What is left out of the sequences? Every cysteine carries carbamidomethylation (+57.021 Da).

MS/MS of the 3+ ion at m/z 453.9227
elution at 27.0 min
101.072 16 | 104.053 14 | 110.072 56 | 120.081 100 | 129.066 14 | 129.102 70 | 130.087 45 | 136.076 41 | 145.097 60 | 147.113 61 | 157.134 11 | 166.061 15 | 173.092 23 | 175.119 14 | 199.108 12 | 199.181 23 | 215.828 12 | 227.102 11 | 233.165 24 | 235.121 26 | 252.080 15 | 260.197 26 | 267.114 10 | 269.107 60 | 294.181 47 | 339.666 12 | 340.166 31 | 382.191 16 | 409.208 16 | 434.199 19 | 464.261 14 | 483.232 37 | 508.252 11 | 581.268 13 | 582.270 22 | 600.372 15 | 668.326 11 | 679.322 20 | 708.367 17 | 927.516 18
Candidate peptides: {"TAFIPETPKDLK": "good"}
Chemical formula: C63H102N14O19
Error: +1.3 ppm
Bonds covered: 5 of 11
Protein's organism: Echinococcus multilocularis
Termini: one end was not made by the enzyme
Order not fixed by the main ion series: T1-A2, F3-I4, P5-T7, P8-D10
Fragment annotation: 120.081 is imm F, 129.102 is y1-H2O, 130.087 is y1-NH3, 145.097 is a2, 147.113 is y1, 173.092 is b2, 260.197 is y2, 464.261 is y8^2+, 600.372 is y5, 668.326 is int. PETPKD, 927.516 is y8

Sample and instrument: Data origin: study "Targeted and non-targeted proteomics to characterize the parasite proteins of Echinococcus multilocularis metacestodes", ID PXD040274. The analysed material came from Echinococcus multilocularis. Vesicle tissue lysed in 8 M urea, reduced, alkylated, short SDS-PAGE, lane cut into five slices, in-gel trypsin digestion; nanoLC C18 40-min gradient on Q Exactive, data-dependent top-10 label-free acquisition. The peptides result from digestion with trypsin. Which fragmentation method? HCD.